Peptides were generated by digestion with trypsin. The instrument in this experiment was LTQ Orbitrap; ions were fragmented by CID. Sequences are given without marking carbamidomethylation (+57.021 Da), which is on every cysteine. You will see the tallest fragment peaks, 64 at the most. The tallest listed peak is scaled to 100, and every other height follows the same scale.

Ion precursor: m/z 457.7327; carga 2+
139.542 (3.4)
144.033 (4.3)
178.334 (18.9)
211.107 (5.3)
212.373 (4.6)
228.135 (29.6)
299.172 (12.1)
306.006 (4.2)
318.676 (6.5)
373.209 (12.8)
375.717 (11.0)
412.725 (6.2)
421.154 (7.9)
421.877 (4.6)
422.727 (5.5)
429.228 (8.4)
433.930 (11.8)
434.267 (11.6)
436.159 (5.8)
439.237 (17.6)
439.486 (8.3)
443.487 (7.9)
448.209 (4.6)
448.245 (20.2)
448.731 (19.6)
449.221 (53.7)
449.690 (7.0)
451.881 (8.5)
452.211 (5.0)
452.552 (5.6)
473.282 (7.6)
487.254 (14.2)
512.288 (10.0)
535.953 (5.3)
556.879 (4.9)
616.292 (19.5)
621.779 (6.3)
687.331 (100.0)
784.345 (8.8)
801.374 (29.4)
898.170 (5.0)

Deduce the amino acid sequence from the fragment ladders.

Since the precursor at m/z 457.7327 has charge 2+, its neutral mass is 913.451 Da.

y ions: C-terminus first, starting mass water plus a proton (19.018):
y 373.209: +354.191 = a gap, left open
y 487.254: +114.045 = N
y 616.292: +129.038 = E
y 687.331: +71.039 = A
y 801.374: +114.043 = N
From the last y ion to the whole peptide (MH+): 113.08 = L/I

Here is the b series, read from the N-terminus and starting from a proton (1.007):
b2 228.135: +227.128 = a mass that would fit A + R, or L/I + N, or Q + V
b3 299.172: +71.037 = A

So far the sequence reads LNAEN[354.191], with masses in place of the unread parts. I and L are not distinguished.

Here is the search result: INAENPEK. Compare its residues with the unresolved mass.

354.191 = PEK (calculated 354.190)
Whole peptide: calculated 913.451 Da, measured 913.451.

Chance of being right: 99%
Explained peaks: 211.107 = b2-NH3, 228.135 = b2, 299.172 = b3, 373.209 = y3, 448.731 = precursor-H2O 2+, 449.221 = precursor-NH3 2+, 487.254 = y4, 616.292 = y5, 687.331 = y6, 784.345 = y7-NH3, 801.374 = y7